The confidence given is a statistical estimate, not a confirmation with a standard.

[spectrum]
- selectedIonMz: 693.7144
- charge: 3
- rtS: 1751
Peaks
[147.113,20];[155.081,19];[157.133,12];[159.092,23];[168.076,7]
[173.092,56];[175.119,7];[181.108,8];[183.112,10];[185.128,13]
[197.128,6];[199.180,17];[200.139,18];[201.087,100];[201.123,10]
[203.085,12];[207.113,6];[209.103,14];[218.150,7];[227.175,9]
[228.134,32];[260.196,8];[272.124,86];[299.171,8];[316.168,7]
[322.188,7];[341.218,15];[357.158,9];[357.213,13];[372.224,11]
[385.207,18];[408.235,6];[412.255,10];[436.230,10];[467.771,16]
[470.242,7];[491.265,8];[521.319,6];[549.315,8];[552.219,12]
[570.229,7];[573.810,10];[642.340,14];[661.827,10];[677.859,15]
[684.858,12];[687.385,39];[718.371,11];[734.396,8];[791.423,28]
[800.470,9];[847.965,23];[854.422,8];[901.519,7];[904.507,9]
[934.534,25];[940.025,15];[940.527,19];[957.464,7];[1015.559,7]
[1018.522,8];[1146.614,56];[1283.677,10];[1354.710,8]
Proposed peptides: not identified
Observed mass: 2078.121 Da

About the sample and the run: Digest: trypsin. The mass spectrometer used was Q Exactive, with HCD as the fragmentation method.